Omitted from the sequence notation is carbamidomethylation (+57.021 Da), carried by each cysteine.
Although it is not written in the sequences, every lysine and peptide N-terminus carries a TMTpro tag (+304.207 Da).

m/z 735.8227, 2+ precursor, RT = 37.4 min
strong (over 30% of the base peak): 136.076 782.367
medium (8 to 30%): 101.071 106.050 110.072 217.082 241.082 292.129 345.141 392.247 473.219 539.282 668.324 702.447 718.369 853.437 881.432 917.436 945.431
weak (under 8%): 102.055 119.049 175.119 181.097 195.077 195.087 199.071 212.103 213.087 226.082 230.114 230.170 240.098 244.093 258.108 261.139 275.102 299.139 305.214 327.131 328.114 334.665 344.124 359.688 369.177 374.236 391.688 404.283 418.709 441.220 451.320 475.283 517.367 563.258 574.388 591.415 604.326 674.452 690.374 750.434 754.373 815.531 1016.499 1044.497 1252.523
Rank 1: SM[Oxidation]ENYYQES
Probability correct: 99%
Modified residues: oxidation on M2; Molecular formula: C56[13C]7H92N12[15N]2O24S; Monoisotopic mass: 1469.6305 Da; Error: +0.2 ppm; Intensity explained: 61%; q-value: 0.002; Order not shown by the fragments: Y6-E8
Annotated peaks: y1+ (106.050), b1+ (392.247), b2+ (539.282), b3+ (668.324), b4+ (782.367), b5+ (945.431), y2-H2O+ (217.082), y3-H2O+ (345.141), b2-CH4SO+ (475.283), b3-CH4SO+ (604.326), b4-CH4SO+ (718.369), b5-CH4SO+ (881.432), b6-CH4SO+ (1044.497), a4+ (754.373), a5+ (917.436), internal EN-H2O (226.082), internal QE-CO (230.114), internal QE-H2O (240.098), internal EN (244.093), internal QE (258.108), internal YQ (292.129), immonium Q (101.071), immonium E (102.055), immonium Y (136.076), tag ion (305.214)

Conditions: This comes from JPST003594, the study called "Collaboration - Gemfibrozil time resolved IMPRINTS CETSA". Organism of origin: Homo sapiens. The sample: strain: PC3; fraction: 17. Peptides were produced with trypsin as the protease. Instrument: Q Exactive; fragmentation: HCD.